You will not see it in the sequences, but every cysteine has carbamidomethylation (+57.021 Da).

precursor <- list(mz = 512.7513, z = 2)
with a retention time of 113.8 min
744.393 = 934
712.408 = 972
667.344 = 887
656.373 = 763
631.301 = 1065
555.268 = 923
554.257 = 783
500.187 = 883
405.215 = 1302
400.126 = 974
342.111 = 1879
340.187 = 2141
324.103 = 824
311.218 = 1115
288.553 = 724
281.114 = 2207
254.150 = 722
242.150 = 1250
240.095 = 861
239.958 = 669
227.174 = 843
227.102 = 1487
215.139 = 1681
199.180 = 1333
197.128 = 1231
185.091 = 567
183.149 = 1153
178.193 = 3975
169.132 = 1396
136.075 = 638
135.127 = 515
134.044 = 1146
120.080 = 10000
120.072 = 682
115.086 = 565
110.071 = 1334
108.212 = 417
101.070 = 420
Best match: LQYPELFD
Conf.: high
Modified residues: none
Theoretical neutral mass: 1023.4913 Da
Error: -3.2 ppm
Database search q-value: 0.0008
Protein match: Retinaldehyde-binding protein 1 (RLBP1, P12271)
Taxon: Homo sapiens
Residues whose order the peaks leave open: L1-Q2, P4-E5
Interpreted peaks:
* 134.044 = y1
* 281.114 = y2
* 242.150 = b2
* 405.215 = b3
* 631.301 = b5
* 744.393 = b6
* 340.187 = internal-PEL
* 101.070 = imm. Q
* 120.080 = imm. F
* 136.075 = imm. Y

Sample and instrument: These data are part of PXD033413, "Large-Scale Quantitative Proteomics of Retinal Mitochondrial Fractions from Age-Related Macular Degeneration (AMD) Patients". organism=Homo sapiens. The sample: material: retinal pigment epithelium, organelle-enriched fraction; clinical group: no AMD (Minnesota Grading System stage 1). Digestion protease: trypsin. Measurements were performed with Orbitrap Fusion Lumos as the instrument.